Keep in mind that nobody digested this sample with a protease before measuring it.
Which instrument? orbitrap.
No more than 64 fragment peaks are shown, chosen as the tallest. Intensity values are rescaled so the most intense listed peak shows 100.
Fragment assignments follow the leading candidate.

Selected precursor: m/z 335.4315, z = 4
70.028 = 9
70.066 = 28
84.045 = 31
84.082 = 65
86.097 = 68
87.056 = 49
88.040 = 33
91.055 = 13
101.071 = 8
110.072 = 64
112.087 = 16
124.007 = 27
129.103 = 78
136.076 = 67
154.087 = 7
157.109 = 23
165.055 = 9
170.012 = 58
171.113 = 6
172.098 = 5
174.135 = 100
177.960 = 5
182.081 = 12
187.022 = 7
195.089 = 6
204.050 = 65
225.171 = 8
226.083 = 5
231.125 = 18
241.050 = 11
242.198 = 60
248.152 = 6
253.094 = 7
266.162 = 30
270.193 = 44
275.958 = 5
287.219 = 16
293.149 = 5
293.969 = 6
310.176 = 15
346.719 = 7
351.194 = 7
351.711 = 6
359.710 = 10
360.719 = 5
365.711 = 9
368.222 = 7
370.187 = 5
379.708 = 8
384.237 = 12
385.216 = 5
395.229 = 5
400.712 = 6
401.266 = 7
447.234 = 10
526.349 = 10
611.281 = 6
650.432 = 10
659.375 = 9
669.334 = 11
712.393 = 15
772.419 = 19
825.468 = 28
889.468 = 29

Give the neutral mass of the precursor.
Result 1337.697 Da; calc: (m/z − 1.00728) × 4.

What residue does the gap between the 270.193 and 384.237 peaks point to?
The interval measures 114.044 and matches asparagine (N), residue mass 114.043.

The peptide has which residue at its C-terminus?
Tyrosine (Y).

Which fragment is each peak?
* 84.045 = Imm-Q-NH3
* 84.082 = Imm-K-NH3
* 86.097 = Imm-L/I
* 87.056 = Imm-N
* 88.040 = Imm-D
* 101.071 = Imm-Q
* 110.072 = Imm-H
* 112.087 = Imm-R-NH3
* 136.076 = Imm-Y
* 182.081 = y1
* 242.198 = a2
* 270.193 = b2
* 293.149 = y2-NH3
* 310.176 = y2
* 384.237 = b3
* 447.234 = y3
* 712.393 = y5

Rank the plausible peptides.
* RINQDHKHKY	0.99

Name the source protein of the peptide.
Negative elongation factor C/D (NELFCD, Q8IXH7), residues 347 to 356.

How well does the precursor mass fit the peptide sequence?
From the calculated m/z, 335.4311, an error of +1.2 ppm follows.

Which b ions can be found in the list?
b2 and b3.

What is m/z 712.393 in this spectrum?
What appears at m/z 712.393 is y5, namely the last 5 residues (HKHKY), charge 1+.